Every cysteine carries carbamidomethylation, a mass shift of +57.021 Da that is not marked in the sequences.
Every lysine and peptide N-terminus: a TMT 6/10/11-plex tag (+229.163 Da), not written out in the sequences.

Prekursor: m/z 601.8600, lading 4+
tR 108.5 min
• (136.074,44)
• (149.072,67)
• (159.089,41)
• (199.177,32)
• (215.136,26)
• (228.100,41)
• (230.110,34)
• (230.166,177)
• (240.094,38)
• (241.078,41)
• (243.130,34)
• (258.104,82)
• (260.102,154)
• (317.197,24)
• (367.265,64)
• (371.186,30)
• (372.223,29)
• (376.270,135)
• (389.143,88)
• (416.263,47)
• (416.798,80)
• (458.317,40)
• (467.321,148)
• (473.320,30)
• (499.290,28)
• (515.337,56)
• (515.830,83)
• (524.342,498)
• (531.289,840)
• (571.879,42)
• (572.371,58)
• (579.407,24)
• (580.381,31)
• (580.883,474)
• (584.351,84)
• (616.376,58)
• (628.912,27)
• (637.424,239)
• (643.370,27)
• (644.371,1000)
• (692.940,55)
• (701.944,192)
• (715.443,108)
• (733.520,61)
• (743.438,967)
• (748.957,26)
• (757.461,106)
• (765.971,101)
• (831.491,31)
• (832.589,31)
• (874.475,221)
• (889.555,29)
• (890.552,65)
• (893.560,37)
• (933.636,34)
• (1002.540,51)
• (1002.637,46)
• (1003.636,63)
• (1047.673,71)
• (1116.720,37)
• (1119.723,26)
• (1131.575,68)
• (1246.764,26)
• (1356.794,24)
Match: SVDLVMQELINTVKK, 99%
Modified residues: only the fixed ones; Elemental formula: C99[13C]12H193N22[15N]3O30S; Calculated monoisotopic mass: 2403.4380 Da; Mass error: -11.2 ppm; Intensity explained: 88%; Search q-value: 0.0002; Protein: Dynamin-3 (Dnm3, Q8BZ98); Protein's organism: Mus musculus; Observed mass: 2403.411 Da; Order taken from the database: none
What each peak is:
• (136.074,44) [?]
• (149.072,67) [?]
• (159.089,41) [?]
• (199.177,32) [?]
• (215.136,26) [EL-28 internal]
• (228.100,41) [?]
• (230.110,34) [QE-28 internal]
• (230.166,177) [cleaved tag]
• (240.094,38) [QE-18 internal]
• (241.078,41) [?]
• (243.130,34) [EL internal]
• (258.104,82) [QE internal]
• (260.102,154) [MQ internal]
• (317.197,24) [b1]
• (367.265,64) [y2(2+)]
• (371.186,30) [QEL internal]
• (372.223,29) [?]
• (376.270,135) [y1]
• (389.143,88) [MQE internal]
• (416.263,47) [b2]
• (416.798,80) [y3(2+)]
• (458.317,40) [y4-18(2+)]
• (467.321,148) [y4(2+)]
• (473.320,30) [?]
• (499.290,28) [?]
• (515.337,56) [y5-18(2+)]
• (515.830,83) [y5-17(2+)]
• (524.342,498) [y5(2+)]
• (531.289,840) [b3]
• (571.879,42) [y6-18(2+)]
• (572.371,58) [y6-17(2+)]
• (579.407,24) [?]
• (580.381,31) [?]
• (580.883,474) [y6(2+)]
• (584.351,84) [?]
• (616.376,58) [a4]
• (628.912,27) [y7-17(2+)]
• (637.424,239) [y7(2+)]
• (643.370,27) [?]
• (644.371,1000) [b4]
• (692.940,55) [y8-18(2+)]
• (701.944,192) [y8(2+)]
• (715.443,108) [a5]
• (733.520,61) [y2]
• (743.438,967) [b5]
• (748.957,26) [?]
• (757.461,106) [y9-17(2+)]
• (765.971,101) [y9(2+)]
• (831.491,31) [y10(2+)]
• (832.589,31) [y3]
• (874.475,221) [b6]
• (889.555,29) [?]
• (890.552,65) [?]
• (893.560,37) [?]
• (933.636,34) [y4]
• (1002.540,51) [b7]
• (1002.637,46) [?]
• (1003.636,63) [?]
• (1047.673,71) [y5]
• (1116.720,37) [?]
• (1119.723,26) [?]
• (1131.575,68) [b8]
• (1246.764,26) [?]
• (1356.794,24) [?]

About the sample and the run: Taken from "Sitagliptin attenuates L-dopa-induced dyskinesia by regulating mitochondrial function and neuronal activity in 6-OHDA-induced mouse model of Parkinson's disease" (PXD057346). Origin (species): Mus musculus. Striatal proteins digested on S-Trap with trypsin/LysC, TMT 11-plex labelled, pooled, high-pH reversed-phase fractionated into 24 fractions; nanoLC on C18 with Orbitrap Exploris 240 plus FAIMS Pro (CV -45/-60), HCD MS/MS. The sample: run type: fraction series; material: striatum; mixed conditions: vehicle + L-dopa and sitagliptin + L-dopa; fraction: fraction 09. Protease for the digest: trypsin. The spectra come from Orbitrap Exploris 240, and fragmentation was by HCD.